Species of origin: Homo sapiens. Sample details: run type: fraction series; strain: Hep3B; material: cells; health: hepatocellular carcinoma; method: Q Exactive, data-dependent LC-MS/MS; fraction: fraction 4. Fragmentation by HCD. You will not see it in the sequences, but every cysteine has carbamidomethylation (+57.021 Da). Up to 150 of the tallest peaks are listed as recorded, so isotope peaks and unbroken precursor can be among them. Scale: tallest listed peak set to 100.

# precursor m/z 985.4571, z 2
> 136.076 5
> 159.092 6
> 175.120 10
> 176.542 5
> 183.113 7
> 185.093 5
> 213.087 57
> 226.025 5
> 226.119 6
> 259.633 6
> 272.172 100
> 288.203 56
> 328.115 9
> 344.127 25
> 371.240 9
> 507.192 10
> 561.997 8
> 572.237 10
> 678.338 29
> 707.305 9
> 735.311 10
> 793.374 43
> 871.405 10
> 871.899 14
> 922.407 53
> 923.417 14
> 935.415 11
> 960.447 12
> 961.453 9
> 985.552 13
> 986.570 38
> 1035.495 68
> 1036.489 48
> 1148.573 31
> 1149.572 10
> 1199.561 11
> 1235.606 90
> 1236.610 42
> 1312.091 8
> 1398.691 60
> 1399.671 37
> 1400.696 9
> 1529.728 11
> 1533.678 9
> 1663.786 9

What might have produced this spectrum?
LDPDMYSLLEDSTSDLR (firm, 99%)

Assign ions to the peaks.
136.076: imm Y; 175.120: y1; 185.093: DP-CO internal; 213.087: DP internal; 288.203: y2; 328.115: DPD internal; 344.127: PDM internal; 507.192: PDMY internal; 572.237: b5; 678.338: y6; 707.305: a6; 735.311: b6; 793.374: y7; 871.405: y15++; 871.899: y15++ isotope; 922.407: y8; 923.417: y8 isotope; 935.415: b8; 1035.495: y9; 1036.489: y9 isotope; 1148.573: y10; 1149.572: y10 isotope; 1235.606: y11; 1236.610: y11 isotope; 1398.691: y12; 1529.728: y13

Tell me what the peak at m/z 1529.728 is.
m/z 1529.728 = y13; the last 13 residues (MYSLLEDSTSDLR), charge 1+.

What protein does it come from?
GPN-loop GTPase 3 (GPN3, Q9UHW5), residues 191 to 207.

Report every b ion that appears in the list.
b5, b6 and b8.